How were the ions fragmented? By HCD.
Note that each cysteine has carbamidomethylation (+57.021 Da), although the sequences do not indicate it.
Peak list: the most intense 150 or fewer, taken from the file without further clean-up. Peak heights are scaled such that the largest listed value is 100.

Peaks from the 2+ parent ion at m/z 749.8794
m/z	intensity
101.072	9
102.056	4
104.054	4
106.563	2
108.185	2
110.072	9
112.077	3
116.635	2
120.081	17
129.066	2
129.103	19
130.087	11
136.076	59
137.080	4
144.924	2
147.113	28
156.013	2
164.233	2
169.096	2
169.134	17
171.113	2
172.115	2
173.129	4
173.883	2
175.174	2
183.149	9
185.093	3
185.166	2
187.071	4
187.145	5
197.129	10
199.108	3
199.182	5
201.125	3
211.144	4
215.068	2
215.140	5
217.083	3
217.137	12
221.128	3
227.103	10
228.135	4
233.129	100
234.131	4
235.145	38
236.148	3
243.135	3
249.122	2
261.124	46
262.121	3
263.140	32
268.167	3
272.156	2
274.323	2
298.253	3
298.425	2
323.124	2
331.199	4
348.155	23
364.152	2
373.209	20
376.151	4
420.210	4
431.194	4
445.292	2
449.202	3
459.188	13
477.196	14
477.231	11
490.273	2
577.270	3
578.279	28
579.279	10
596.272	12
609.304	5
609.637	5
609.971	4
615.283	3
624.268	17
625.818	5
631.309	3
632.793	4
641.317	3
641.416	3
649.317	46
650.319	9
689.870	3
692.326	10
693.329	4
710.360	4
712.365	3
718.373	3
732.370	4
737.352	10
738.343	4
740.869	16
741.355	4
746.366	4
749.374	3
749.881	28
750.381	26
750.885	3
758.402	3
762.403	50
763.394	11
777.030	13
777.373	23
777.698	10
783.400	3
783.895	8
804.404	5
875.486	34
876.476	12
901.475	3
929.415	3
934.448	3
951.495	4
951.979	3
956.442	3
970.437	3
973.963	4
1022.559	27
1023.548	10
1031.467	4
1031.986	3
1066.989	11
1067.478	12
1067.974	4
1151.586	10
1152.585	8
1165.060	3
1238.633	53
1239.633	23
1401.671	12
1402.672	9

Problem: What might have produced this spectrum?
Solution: PYSEFILATGSADK
Assignment confidence: 0.99

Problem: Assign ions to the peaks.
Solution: 102.056 Imm-E | 120.081 Imm-F | 129.103 y1-H2O+ | 130.087 y1-NH3+ | 136.076 Imm-Y | 137.080 Imm-Y isotope | 147.113 y1+ | 187.071 internal-AD | 217.083 internal-SE | 233.129 a2+ | 234.131 a2+ isotope | 261.124 b2+ | 348.155 b3+ | 364.152 internal-SEF | 420.210 y4+ | 449.202 a4+ | 459.188 b4-H2O+ | 477.196 b4+ | 477.231 y5+ | 578.279 y6+ | 579.279 y6+ isotope | 596.272 a5+ | 624.268 b5+ | 631.309 y7-H2O+ | 649.317 y7+ | 650.319 y7+ isotope | 737.352 b6+ | 740.869 p-H2O++ | 749.881 p++ | 750.381 p++ isotope | 750.885 p++ 2nd isotope | 762.403 y8+ | 875.486 y9+ | 1022.559 y10+ | 1151.586 y11+ | 1152.585 y11+ isotope | 1238.633 y12+ | 1239.633 y12+ isotope

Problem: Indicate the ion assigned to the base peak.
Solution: mz=233.129; ion=a2+; description=the first 2 residues (PY), charge 1+, minus CO